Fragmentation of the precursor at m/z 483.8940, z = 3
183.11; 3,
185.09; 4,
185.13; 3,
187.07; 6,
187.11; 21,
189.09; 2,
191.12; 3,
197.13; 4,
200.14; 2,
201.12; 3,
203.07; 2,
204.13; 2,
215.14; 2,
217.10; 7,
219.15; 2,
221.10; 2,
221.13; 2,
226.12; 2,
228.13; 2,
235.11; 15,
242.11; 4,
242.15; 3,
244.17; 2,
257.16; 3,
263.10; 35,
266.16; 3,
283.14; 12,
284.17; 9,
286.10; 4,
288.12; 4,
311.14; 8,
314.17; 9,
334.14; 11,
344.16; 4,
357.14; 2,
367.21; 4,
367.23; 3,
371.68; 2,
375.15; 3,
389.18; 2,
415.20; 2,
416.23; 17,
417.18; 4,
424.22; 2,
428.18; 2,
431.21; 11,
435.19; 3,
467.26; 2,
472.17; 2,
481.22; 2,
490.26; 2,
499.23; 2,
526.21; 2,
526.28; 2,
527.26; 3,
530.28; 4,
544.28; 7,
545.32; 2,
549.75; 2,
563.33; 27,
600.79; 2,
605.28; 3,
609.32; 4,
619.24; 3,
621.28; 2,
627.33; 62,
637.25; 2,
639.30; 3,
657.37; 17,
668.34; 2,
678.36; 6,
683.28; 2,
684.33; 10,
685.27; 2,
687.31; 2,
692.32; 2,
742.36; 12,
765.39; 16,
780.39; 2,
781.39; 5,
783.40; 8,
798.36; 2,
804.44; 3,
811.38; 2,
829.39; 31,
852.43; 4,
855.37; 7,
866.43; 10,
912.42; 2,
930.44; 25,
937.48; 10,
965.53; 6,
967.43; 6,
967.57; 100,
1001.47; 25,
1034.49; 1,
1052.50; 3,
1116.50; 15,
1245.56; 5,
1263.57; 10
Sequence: SVFDATSDPVM(ox)HK - 99%
Elemental formula: C62H96N16O22S
Calculated monoisotopic mass: 1448.6606 Da
Share of listed intensity explained: 48%
Cleavages seen: 10 of 12
Source protein: 26S proteasome regulatory subunit RPN1 (RPN1, P38764)
Residues: 296-308
Organism: Saccharomyces cerevisiae
Observed mass: 1448.660 Da
Residues the ladder does not order: S1-V2, H12-K13
Fragment assignments:
627.33  y_5
829.39  y_7
563.33  y_5-CH4SO
930.44  y_8
1001.47  y_9
187.11  b_2
765.39  y_7-CH4SO
1116.50  y_10
742.36  y_6
431.21  y_3
334.14  int FDA
866.43  y_8-CH4SO
937.48  y_9-CH4SO
1263.57  y_11
284.17  y_2
314.17  y_5++
678.36  y_6-CH4SO
1245.56  y_11-H2O
367.21  y_3-CH4SO
288.12  int DAT
344.16  int PVM(ox)
530.28  y_4
435.19  int FDAT
266.16  y_2-H2O
375.15  int DATS
1052.50  y_10-CH4SO
415.20  y_7++
811.38  y_7-H2O
549.75  y_10-H2O++
371.68  y_6++
912.42  y_8-H2O
481.22  int PVM(ox)H
621.28  b_6

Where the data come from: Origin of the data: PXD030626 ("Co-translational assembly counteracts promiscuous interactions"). Organism(s): Saccharomyces cerevisiae. Recorded for this sample: material: affinity pull-down eluate. Proteolytic enzyme: trypsin. Source instrument: Orbitrap Fusion Lumos. Where isotope peaks gave a fragment's charge, it was converted to its singly charged m/z.